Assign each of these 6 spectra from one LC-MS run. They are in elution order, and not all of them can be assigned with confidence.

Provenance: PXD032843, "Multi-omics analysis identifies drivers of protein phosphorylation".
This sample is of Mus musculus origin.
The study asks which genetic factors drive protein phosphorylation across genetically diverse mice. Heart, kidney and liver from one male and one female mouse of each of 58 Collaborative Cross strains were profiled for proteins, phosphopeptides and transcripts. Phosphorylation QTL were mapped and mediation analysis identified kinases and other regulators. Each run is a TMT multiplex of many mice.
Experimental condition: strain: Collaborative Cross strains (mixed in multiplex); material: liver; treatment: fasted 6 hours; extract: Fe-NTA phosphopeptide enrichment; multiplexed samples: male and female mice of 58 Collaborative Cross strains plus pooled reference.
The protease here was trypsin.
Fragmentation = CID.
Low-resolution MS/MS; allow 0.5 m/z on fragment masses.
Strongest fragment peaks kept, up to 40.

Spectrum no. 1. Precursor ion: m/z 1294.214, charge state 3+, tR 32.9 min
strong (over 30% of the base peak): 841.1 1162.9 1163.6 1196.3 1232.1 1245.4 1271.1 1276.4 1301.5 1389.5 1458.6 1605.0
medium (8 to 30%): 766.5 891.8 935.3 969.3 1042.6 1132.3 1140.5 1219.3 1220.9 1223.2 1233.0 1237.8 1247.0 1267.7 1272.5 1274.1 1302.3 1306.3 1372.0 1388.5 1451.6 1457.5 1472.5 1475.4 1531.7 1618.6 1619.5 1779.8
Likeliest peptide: [+229.1629]-QGGYSSQSNYSS[+79.9663]PGSSQSYSGPASSYQSSQGGYSR selected as M+1 (25%); or [+229.1629]-QGGYSSQSNYSSPGS[+79.9663]SQSYSGPASSYQSSQGGYSR selected as M+1 (10%); or [+229.1629]-QGGYSSQSNYSSPGSSQS[+79.9663]YSGPASSYQSSQGGYSR selected as M+1 (10%); or [+229.1629]-QGGYSSQSNYSSPGSS[+79.9663]QSYSGPASSYQSSQGGYSR selected as M+1 (10%)
Peak annotations, taking the likeliest candidate: {"1162.9": "y23(2+)", "1301.5": "b10", "841.1": "y8", "1247.0": "y24(2+)", "1457.5": "b12-H3PO4 or y14-NH3", "935.3": "y18(2+)", "1302.3": "b10 iso1", "1042.6": "y20(2+)", "766.5": "y15(2+)", "1531.7": "y15", "1472.5": "y28(2+)", "1388.5": "b11", "1372.0": "y26(2+)", "969.3": "y9", "891.8": "y17(2+)", "1219.3": "y11", "1132.3": "y10", "1306.3": "y12", "1618.6": "y16"}

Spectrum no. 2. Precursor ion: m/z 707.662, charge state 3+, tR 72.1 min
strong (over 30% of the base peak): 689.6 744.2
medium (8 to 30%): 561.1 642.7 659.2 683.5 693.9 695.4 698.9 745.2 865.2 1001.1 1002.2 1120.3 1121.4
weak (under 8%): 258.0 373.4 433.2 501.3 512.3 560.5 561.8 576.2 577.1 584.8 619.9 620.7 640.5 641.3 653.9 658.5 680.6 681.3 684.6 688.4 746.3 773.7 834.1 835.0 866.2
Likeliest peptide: [+229.1629]-SC[+57.0215]VPAPC[+57.0215]PSAPDLS[+79.9663]PTR (65%); or [+229.1629]-SC[+57.0215]VPAPC[+57.0215]PSAPDLSPT[+79.9663]R (15%)
Peak annotations, taking the likeliest candidate: {"689.6": "y12(2+)", "744.2": "b5", "745.2": "b5 iso1", "865.2": "y7", "561.1": "y10(2+)", "1001.1": "b7", "1120.3": "y10", "866.2": "y7 iso1", "576.2": "b3", "258.0": "y2-H2O", "433.2": "y7(2+)", "577.1": "b3 iso1"}

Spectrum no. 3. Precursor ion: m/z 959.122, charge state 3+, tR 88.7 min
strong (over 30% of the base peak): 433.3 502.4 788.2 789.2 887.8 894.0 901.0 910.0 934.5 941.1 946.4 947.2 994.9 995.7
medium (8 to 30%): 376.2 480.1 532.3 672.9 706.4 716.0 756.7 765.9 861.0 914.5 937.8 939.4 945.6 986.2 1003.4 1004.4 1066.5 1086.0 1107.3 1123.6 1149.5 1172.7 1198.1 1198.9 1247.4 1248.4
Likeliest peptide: [+229.1629]-SYPQT[+79.9663]PPPS[+79.9663]PSVDEPNM[+15.9949]LVGK[+229.1629] selected as M+1 (70%); or [+229.1629]-S[+79.9663]YPQTPPPS[+79.9663]PSVDEPNM[+15.9949]LVGK[+229.1629] selected as M+1 (20%); or [+229.1629]-SYPQTPPPS[+79.9663]PS[+79.9663]VDEPNM[+15.9949]LVGK[+229.1629] selected as M+1 (5%)
Peak annotations, taking the likeliest candidate: {"788.2": "b5-H3PO4", "994.9": "y16(2+)", "789.2": "b5-H3PO4 iso1", "946.4": "y15(2+)", "502.4": "y7(2+)", "433.3": "y2", "887.8": "b14-H3PO4(2+)", "765.9": "y12(2+)", "1003.4": "y7", "1198.1": "y19(2+)", "1247.4": "y9", "480.1": "b2", "1248.4": "y9 iso1", "532.3": "y3", "1086.0": "y17(2+)", "1066.5": "b17-H3PO4(2+)", "1004.4": "y7 iso1", "1172.7": "b19-H3PO4(2+)", "376.2": "y1", "716.0": "b11-H3PO4(2+)", "1149.5": "y18(2+) or a8"}

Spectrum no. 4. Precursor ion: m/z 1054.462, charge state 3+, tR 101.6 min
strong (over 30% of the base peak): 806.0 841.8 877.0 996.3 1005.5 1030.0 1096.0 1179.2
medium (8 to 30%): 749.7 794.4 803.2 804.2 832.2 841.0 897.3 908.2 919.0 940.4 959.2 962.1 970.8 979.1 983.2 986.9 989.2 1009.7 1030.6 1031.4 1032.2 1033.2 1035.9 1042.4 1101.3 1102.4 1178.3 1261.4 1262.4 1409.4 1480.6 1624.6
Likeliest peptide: [+229.1629]-ATDS[+79.9663]HSDSEEELAAFC[+57.0215]PQLDDSTVAR selected as M+1 (25%); or [+229.1629]-ATDSHS[+79.9663]DSEEELAAFC[+57.0215]PQLDDSTVAR selected as M+1 (20%); or [+229.1629]-ATDSHSDS[+79.9663]EEELAAFC[+57.0215]PQLDDSTVAR selected as M+1 (20%); or [+229.1629]-AT[+79.9663]DSHSDSEEELAAFC[+57.0215]PQLDDSTVAR selected as M+1 (10%)
Peak annotations, taking the likeliest candidate: {"877.0": "b14(2+)", "841.8": "b13(2+)", "806.0": "b12(2+)", "1030.0": "b17-H3PO4(2+)", "1101.3": "y10", "803.2": "b5-H2O", "832.2": "y15(2+) or b13-H2O(2+)", "908.2": "b6", "1261.4": "y11", "1030.6": "b16(2+)", "1102.4": "y10 iso1", "1262.4": "y11 iso1", "804.2": "b5-H2O iso1", "897.3": "y16(2+)"}

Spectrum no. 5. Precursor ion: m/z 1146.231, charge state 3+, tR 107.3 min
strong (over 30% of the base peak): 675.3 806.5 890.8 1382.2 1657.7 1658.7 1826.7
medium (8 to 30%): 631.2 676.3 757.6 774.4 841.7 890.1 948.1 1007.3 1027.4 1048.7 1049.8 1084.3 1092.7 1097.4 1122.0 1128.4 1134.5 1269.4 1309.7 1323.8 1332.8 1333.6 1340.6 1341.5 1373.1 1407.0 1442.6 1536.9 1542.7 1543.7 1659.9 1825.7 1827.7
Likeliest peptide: [+229.1629]-GNTEPVAELEATTDPAPC[+57.0215]AS[+79.9663]PSSAVPTTK[+229.1629] (70%); or [+229.1629]-GNTEPVAELEATTDPAPC[+57.0215]ASPSS[+79.9663]AVPTTK[+229.1629] (10%); or [+229.1629]-GNTEPVAELEATTDPAPC[+57.0215]ASPS[+79.9663]SAVPTTK[+229.1629] (5%)
Peak annotations, taking the likeliest candidate: {"675.3": "y4", "806.5": "y13(2+)", "1658.7": "b14 iso1", "890.8": "y15(2+)", "1657.7": "b14", "676.3": "y4 iso1", "1825.7": "b16", "948.1": "y16(2+)", "841.7": "y14(2+)", "1332.8": "b25-H3PO4(2+)", "774.4": "y5", "1269.4": "b10", "1341.5": "b11 iso1", "1084.3": "y19(2+)", "1340.6": "b11", "1542.7": "b13", "631.2": "b4", "1048.7": "y18(2+)", "1027.4": "b8"}

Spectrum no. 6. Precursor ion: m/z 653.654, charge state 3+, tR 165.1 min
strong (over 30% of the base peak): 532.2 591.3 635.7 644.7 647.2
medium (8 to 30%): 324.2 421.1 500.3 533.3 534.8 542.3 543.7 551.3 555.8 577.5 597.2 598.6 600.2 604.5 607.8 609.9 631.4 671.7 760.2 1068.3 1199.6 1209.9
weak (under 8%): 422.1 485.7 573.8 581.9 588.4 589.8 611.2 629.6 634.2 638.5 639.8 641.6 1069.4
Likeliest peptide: [+229.1629]-LS[+79.9663]SSWESLLPEPAHP (30%); or [+229.1629]-LSS[+79.9663]SWESLLPEPAHP (30%); or [+229.1629]-LSSS[+79.9663]WESLLPEPAHP (20%); or [+229.1629]-LSSSWES[+79.9663]LLPEPAHP (10%)
Peak annotations, taking the likeliest candidate: {"591.3": "b8-H2O(2+)", "647.2": "y6", "532.2": "y5-H2O", "1068.3": "b7-H2O", "421.1": "y4", "607.8": "b9-H3PO4(2+)", "600.2": "b8(2+)", "760.2": "y7 or y14-H3PO4(2+)", "597.2": "b3", "324.2": "y3 or y6(2+)", "534.8": "b7-H2O(2+)", "551.3": "b8-H3PO4(2+)", "500.3": "b6(2+)", "543.7": "b7(2+)", "1199.6": "b8", "1069.4": "b7-H2O iso1", "638.5": "y11(2+)", "422.1": "y4 iso1"}